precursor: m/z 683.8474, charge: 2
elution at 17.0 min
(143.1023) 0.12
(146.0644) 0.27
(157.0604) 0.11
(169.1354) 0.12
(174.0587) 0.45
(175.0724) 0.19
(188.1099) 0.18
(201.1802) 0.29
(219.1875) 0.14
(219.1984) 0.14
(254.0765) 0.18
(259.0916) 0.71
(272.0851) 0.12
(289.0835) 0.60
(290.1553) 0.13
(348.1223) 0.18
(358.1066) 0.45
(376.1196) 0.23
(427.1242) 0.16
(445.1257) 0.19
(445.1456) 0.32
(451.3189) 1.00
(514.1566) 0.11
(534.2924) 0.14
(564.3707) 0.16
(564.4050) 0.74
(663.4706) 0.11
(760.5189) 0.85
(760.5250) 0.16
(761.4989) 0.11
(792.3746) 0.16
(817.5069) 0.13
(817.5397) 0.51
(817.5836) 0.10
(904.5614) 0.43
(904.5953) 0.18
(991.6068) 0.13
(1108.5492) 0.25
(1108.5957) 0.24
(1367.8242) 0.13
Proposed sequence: [Acetyl]-MDSSSGPVLK[iTRAQ8plex]
Match confidence: very strong
Modified residues: acetylation on the N-terminus and an iTRAQ 8-plex tag on K10 | Elemental formula: C51[13C]7H99N14[15N]O20S | Theoretical neutral mass: 1365.7117 Da | Precursor error: -23.0 ppm | Bond coverage: 9 of 9 | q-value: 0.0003 | Taxon: Arachis hypogaea | Precursor neutral mass: 1365.680 Da
Fragment annotation:
  451.3189 y1 +K[iTRAQ8plex]
  564.4050 y2 +L
  663.4706 y3 +V
  760.5250 y4 +P
  817.5397 y5 +G
  904.5614 y6 +S
  991.6068 y7 +S
  174.0587 b1 +[Acetyl]-M
  289.0835 b2 +D
  376.1196 b3 +S
  358.1066 b3-H2O
  445.1456 b4-H2O
  146.0644 a1
  348.1223 a3
  157.0604 int(SS-H2O)
  175.0724 int(SS)

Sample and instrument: Sampled organism(s): Arachis hypogaea. Sample details: run type: fraction series; material: shell; extract: high-pH reversed-phase peptide fraction; itraq channels: mixed treatment conditions. Cleavage enzyme: trypsin. Instrument | TripleTOF 5600.